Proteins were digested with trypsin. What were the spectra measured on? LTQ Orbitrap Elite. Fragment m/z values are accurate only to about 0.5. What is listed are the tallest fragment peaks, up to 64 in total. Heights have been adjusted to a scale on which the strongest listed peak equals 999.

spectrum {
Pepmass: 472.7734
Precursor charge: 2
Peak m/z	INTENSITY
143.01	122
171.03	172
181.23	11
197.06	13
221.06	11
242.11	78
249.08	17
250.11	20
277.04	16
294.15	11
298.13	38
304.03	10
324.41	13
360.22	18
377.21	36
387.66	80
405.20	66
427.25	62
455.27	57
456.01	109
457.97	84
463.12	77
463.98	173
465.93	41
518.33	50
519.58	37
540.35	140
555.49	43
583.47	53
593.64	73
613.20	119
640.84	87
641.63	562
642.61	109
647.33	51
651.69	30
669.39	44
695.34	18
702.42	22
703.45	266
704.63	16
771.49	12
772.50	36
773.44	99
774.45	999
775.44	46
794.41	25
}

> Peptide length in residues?
It has 8 residues.

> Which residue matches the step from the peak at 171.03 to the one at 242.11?
Peak-to-peak difference 71.08; matches alanine (A), residue mass 71.04.

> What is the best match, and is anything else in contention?
GIAYIEFK[Label:2H(4)] 0.99

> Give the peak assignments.
y(2)+ = 298.13, y(3)+ = 427.25, y(4)+ = 540.35, y(5)+ = 703.45, y(6)+ = 774.45, y(6)++ = 387.66, b(2)+ = 171.03, b(3)+ = 242.11, b(4)+ = 405.20, b(5)+ = 518.33, b(6)+ = 647.33, b(7)+ = 794.41, a(2)+ = 143.01, a(4)+ = 377.21, precursor-H2O++ = 463.98, y(5)+ isotope = 704.63, y(6)+ isotope = 775.44

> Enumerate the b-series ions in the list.
b2, b3, b4, b5, b6 and b7.

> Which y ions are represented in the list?
y2, y3, y4, y5 and y6.

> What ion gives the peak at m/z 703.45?
The ion observed at m/z 703.45 is y(5)+. It represents the last 5 residues (YIEFK), charge 1+.

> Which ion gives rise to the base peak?
The signal at m/z 774.45 corresponds to y(6)+, namely the last 6 residues (AYIEFK), charge 1+.